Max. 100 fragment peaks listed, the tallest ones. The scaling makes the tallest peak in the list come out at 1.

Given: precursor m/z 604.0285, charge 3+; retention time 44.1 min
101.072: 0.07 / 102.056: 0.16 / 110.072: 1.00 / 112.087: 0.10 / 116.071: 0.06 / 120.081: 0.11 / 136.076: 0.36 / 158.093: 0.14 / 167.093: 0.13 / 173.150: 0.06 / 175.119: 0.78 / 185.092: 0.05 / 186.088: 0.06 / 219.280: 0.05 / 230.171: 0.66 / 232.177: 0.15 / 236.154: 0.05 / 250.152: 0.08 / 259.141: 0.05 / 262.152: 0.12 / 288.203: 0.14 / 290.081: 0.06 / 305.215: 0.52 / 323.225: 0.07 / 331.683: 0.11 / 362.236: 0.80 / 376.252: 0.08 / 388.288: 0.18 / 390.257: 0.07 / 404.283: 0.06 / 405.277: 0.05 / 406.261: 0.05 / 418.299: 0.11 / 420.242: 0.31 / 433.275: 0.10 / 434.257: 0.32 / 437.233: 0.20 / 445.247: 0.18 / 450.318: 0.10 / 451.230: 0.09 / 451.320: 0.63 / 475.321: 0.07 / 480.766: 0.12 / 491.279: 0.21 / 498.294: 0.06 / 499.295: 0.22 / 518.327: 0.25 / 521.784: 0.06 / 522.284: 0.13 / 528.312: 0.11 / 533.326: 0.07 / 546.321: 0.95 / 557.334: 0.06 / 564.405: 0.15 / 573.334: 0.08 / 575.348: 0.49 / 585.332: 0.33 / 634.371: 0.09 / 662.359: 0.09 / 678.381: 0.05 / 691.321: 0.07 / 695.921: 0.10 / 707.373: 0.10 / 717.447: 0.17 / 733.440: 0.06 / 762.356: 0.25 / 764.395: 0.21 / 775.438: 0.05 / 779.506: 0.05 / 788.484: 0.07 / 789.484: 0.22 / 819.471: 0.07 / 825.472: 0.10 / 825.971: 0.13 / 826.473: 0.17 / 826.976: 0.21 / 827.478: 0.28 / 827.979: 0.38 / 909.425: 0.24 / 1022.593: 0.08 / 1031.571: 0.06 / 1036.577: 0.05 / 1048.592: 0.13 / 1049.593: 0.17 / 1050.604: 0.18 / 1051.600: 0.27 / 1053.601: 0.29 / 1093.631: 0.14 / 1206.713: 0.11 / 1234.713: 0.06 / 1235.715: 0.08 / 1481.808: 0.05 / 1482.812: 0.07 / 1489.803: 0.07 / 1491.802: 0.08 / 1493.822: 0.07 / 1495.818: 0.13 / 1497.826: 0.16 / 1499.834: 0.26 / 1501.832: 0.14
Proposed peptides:
* [TMTpro]-DALLANEATK[TMTpro]R - 90%
Formula: C66[13C]14H138N18[15N]4O24
Calculated monoisotopic mass: 1809.0605 Da
Precursor error: +1.7 ppm
Bonds covered: 7 of 10
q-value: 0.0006
Protein match: Annexin D1 (ANN1, Q9SYT0)
Protein positions: 88-98
Organism: Arabidopsis thaliana
Order not fixed by the main ion series: N6-E7, A8-K10
Fragment assignments: 175.119 y1; 305.215 whole tag; 420.242 b1; 491.279 b2; 717.447 b4; 102.056 immonium E; 1093.631 y7; 158.093 y1-NH3; 1206.713 y8; 695.921 y10²⁺; 112.087 immonium R-NH3; 1022.593 y6; 788.484 b5; 390.257 y4²⁺; 1031.571 b7; 779.506 y4
Probably co-isolated: [TMTpro]-EIC[Carbamidomethyl]GHFANC[Carbamidomethyl]ELR, 3+, precursor 603.96. Ions: 288.203 y2; 691.321 y5; 707.373 b3; 762.356 y6; 764.395 b4; 909.425 y7

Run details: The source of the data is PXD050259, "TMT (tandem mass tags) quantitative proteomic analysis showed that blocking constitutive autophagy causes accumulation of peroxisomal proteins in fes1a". Sample origin: Arabidopsis thaliana. Sample conditions: material: seedlings; medium: MS solid medium. Digestion enzyme: trypsin. Fragmentation was carried out by HCD, with Q Exactive HF as the instrument.